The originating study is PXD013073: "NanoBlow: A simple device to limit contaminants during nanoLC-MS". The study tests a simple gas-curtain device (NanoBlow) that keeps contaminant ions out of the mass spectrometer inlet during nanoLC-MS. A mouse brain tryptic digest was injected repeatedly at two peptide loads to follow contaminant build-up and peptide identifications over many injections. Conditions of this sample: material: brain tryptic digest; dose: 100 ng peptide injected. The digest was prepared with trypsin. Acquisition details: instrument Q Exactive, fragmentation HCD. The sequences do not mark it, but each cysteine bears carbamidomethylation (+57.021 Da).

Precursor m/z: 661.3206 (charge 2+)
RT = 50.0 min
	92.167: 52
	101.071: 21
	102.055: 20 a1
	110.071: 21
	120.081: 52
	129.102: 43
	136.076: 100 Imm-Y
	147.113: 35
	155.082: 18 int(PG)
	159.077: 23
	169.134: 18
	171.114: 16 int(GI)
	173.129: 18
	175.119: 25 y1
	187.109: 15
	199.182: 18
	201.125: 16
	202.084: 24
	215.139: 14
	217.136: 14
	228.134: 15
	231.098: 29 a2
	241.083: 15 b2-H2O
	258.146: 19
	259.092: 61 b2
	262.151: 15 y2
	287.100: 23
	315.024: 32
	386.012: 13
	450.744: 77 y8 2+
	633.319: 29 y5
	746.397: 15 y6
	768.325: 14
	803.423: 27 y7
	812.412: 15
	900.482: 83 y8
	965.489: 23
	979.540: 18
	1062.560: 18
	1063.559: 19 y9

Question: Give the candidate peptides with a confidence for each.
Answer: EEYPGIEIESR
Match confidence: confident, 99%

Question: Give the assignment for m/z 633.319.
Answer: The ion y5 gives the peak at m/z 633.319; it corresponds to the last 5 residues (EIESR), charge 1+.

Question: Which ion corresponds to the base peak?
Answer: The peak at m/z 136.076 is assigned to Imm-Y, which represents the immonium ion of tyrosine.

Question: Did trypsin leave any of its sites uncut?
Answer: It has none.

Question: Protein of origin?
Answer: Migration and invasion enhancer 1 (Mien1, Q9CQ86), residues 48 to 58.